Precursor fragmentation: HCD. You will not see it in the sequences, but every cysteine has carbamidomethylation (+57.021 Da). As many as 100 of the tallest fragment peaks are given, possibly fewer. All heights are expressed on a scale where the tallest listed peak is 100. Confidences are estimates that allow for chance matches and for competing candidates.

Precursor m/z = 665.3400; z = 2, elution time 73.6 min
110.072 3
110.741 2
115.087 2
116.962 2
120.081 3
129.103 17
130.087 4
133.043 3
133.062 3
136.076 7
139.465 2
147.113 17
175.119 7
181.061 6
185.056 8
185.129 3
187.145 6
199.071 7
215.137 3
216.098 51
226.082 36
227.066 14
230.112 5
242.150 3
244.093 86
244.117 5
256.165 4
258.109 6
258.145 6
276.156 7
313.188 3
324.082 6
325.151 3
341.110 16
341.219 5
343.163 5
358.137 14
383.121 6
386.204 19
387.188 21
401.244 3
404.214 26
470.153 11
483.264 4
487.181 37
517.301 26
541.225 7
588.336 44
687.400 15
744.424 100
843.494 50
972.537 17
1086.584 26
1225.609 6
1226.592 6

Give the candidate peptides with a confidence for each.
NENEVGVAIQEK (very strong, 99%)

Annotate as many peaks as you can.
744.424: y7
244.093: b2
216.098: a2
843.494: y8
588.336: y5
487.181: b4
226.082: b2-18
404.214: y3
517.301: y4
1086.584: y10
387.188: y3-17
386.204: y3-18
129.103: y1-18
147.113: y1
972.537: y9
341.110: b3-17
687.400: y6
227.066: b2-17
358.137: b3
470.153: b4-17
276.156: y2
258.145: y2-18
258.109: QE internal
343.163: NEV internal
341.219: GVAI internal
230.112: QE-28 internal
130.087: y1-17
256.165: VGV internal
185.129: AI internal
325.151: NEV-18 internal
313.188: AIQ internal
242.150: IQ internal

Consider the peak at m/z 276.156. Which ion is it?
The ion observed at m/z 276.156 is y2. It represents the last 2 residues (EK), charge 1+.

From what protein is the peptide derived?
Aldo-keto reductase family 1 member B1 (AKR1B1, P15121), residues 51 to 62.

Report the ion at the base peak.
mz=744.424; ion=y7; description=the last 7 residues (GVAIQEK), charge 1+

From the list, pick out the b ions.
b2, b3 and b4.